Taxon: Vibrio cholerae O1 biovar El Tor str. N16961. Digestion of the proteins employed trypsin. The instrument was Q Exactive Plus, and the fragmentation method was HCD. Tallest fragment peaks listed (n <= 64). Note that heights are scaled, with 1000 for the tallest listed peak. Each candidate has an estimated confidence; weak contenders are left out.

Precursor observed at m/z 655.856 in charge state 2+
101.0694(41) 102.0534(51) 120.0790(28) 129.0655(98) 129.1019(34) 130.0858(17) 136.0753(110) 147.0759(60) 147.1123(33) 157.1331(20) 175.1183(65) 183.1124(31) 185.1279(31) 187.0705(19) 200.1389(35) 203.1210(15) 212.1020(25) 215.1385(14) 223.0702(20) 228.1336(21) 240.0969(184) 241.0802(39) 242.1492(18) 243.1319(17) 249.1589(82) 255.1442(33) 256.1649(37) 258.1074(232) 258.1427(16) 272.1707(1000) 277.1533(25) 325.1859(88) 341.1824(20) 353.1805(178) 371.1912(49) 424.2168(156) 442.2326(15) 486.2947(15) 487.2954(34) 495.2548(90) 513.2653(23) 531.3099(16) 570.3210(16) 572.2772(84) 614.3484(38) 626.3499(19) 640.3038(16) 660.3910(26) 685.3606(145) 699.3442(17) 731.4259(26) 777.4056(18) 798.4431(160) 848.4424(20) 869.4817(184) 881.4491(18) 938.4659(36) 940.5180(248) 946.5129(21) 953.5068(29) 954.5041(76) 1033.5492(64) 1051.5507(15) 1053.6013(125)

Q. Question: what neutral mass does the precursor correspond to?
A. The m/z less the proton mass (1.00728), all multiplied by 2, is 1309.697 Da.

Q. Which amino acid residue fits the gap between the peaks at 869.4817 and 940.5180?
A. Gap 71.0363: alanine (A), residue mass 71.0371.

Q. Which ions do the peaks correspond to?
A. 175.12: y1 +R; 272.17: y2 +P; 572.28: y5 +NAD; 685.36: y6 +L; 798.44: y7 +L; 869.48: y8 +A; 940.52: y9 +A; 1053.60: y10 +I; 258.11: b2 +EQ; 371.19: b3 +I; 442.23: b4 +A; 513.27: b5 +A; 626.35: b6 +L; 255.14: y2-NH3; 240.10: b2-H2O; 241.08: b2-NH3; 353.18: b3-H2O; 424.22: b4-H2O; 495.25: b5-H2O; 102.05: a1; 157.13: internal IA-CO; 185.13: internal IA; 187.07: internal AD; 200.14: internal LN-CO; 228.13: internal LN; 242.15: internal QI; 256.16: internal IAA; 101.07: Q immonium

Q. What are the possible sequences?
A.
- EQIAALLNADPR	0.99

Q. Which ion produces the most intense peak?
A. Ion: y2. m/z: 272.1707. Corresponds to the last 2 residues (PR), charge 1+.

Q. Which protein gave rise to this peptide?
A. Cysteine desulfurase IscS (iscS, Q9KTY2), residues 56 to 67.

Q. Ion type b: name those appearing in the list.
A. b2, b3, b4, b5 and b6.

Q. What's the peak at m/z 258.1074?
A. m/z 258.1074 is due to b2, that is, the first 2 residues (EQ), charge 1+.